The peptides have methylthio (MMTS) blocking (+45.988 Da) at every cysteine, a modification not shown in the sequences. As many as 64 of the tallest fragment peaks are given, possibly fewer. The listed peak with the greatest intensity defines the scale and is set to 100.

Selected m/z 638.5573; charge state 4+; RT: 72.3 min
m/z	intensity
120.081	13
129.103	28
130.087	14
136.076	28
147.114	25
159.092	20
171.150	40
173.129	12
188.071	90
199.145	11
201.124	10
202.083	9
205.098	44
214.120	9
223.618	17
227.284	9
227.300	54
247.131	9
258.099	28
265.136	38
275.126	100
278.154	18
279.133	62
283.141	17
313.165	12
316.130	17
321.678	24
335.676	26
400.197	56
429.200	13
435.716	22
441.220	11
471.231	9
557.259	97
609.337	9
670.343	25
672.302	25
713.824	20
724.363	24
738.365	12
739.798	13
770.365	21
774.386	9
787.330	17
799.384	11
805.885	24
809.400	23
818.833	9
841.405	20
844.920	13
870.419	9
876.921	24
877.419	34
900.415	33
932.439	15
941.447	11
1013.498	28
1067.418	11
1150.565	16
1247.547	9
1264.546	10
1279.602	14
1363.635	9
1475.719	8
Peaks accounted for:
y1: 147.11
y2: 278.15
y3: 441.22
y6: 672.30
y7: 787.33
y8: 900.42
y9: 1013.50
y10: 1150.57
y11: 1279.60
y12^2: 713.82
y13^2: 770.37
y14^2: 805.89
y15^2: 841.41
y16^2: 876.92
b2: 275.13
b4: 429.20
b5: 557.26
b5^2: 279.13
b6: 670.34
b6^2: 335.68
b7: 799.38
b7^2: 400.20
b8: 870.42
b8^2: 435.72
b9^2: 471.23
y1-H2O: 129.10
y1-NH3: 130.09
y13-CH4SO: 1475.72
y13-CH4SO^2: 738.37
y15-CH4SO^2: 809.40
y16-CH4SO^2: 844.92
y17-H2O^2: 932.44
a2: 247.13
AAA internal: 214.12
PGQ internal: 283.14
Imm-Y: 136.08
y16^2 iso1: 877.42
Candidate sequences: {"HHPGQIEAAAIM(+15.99)EHILDGSSYMK": 0.99}
Intensity explained: 62% | Cleavages seen: 18 of 22 | Precursor neutral mass: 2550.200 Da | Order taken from the database: P3-G4, G18-S20

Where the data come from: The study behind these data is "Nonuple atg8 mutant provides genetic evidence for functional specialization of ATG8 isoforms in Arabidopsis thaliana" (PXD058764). Sample organism: Arabidopsis thaliana. Experimental condition: strain: Col-0; material: seedlings, 7-day-old; extract: streptavidin pull-down of biotinylated proteins, on-bead trypsin digest. For digestion, trypsin was used. Setup: Orbitrap Exploris 480, HCD.